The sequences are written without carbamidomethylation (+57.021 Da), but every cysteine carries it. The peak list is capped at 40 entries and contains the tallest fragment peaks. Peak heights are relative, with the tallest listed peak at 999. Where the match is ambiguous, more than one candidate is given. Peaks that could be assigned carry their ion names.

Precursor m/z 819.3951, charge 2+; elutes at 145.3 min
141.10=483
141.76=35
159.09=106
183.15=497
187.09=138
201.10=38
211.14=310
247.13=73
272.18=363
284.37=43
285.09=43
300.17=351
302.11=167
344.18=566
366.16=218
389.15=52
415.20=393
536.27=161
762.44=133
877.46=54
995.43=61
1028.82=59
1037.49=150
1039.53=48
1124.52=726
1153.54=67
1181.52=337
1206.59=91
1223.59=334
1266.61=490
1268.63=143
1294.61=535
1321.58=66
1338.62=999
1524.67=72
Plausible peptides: unknown
Precursor neutral mass: 1636.776 Da

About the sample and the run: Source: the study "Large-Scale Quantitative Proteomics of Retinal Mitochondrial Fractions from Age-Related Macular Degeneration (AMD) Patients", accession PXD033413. Taxon: Homo sapiens. Experimental condition: material: retinal pigment epithelium, organelle-enriched fraction; clinical group: early AMD (Minnesota Grading System stage 2). Proteins were proteolysed with trypsin. These spectra were measured on Orbitrap Fusion Lumos.